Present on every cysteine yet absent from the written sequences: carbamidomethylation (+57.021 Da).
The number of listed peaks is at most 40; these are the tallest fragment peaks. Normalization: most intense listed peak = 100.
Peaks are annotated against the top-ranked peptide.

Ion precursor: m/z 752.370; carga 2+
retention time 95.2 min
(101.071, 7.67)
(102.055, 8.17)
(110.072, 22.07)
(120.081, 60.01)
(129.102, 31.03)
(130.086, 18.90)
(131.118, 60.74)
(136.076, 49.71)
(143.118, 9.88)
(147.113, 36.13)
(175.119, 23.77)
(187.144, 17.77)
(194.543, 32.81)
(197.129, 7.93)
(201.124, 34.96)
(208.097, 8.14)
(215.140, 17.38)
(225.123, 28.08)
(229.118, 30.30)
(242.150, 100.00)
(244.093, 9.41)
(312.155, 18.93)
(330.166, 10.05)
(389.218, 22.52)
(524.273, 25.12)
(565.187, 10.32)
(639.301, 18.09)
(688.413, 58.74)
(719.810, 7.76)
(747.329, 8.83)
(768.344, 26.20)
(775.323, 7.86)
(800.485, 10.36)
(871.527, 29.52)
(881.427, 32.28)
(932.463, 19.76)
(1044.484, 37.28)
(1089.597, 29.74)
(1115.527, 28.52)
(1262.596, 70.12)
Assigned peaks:
147.113  y1 +K
524.273  y4 +FET
639.301  y5 +D
768.344  y6 +E
881.427  y7 +I
1044.484  y8 +Y
1115.527  y9 +A
1262.596  y10 +F
242.150  b2 +LQ
389.218  b3 +F
129.102  y1-H2O
130.086  y1-NH3
225.123  b2-NH3
101.071  imm(Q)
102.055  imm(E)
120.081  imm(F)
136.076  imm(Y)
Peptide matches:
  LQFAYIEDFETK, 0.99
Mods: none
Share of listed intensity explained: 55%
Backbone bonds with an ion: 8 of 11
Source protein: Contactin-6 (CNTN6, Q9UQ52)
Position in protein: 116-127
Organism: Homo sapiens
Precursor neutral mass: 1502.725 Da

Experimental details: This one is from Homo sapiens. Digestion was done with trypsin. Precursor fragmentation: HCD.